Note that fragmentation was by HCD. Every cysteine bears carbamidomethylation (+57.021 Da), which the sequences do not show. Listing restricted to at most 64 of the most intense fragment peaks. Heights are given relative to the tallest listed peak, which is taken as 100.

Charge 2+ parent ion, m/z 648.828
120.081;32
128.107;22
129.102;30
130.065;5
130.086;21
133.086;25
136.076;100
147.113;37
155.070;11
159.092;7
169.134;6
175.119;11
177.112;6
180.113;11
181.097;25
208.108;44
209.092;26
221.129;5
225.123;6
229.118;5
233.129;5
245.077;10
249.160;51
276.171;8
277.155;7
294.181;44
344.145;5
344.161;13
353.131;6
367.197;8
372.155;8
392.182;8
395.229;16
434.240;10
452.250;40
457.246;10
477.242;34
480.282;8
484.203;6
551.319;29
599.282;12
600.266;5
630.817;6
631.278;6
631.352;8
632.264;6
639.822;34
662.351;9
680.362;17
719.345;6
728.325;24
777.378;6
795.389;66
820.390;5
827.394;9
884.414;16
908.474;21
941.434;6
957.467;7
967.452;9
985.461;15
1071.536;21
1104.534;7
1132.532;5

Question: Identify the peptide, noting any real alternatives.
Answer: QPYIDEVGTFK
Chance of being right: 99%
Not ruled out: n/a

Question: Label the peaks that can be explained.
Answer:
imm Y	136.076
y7	795.389
b2-H2O	208.108
y2	294.181
y4	452.250
y1	147.113
parent-H2O²⁺	639.822
imm F	120.081
y1-H2O	129.102
y5	551.319
b2-NH3	209.092
b6-H2O	728.325
y1-NH3	130.086
y9	1071.536
y8	908.474
y6	680.362
b8-H2O	884.414
y3	395.229
b9-H2O	985.461
b5-H2O	599.282
y4-H2O	434.240
int(DE)	245.077
b7-H2O	827.394
y6-H2O	662.351
int(YID)	392.182
y2-H2O	276.171
b3-NH3	372.155
y2-NH3	277.155
y7-H2O	777.378
b5-NH3	600.266
b10-H2O	1132.532
int(ID)	229.118
int(DEV)	344.145

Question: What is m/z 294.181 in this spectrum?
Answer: m/z 294.181 is y2: the last 2 residues (FK), charge 1+.

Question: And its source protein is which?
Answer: Myelin protein P0 (MPZ, P25189), residues 86 to 96.

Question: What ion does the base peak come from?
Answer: The ion imm Y gives the peak at m/z 136.076; it corresponds to the immonium ion of tyrosine.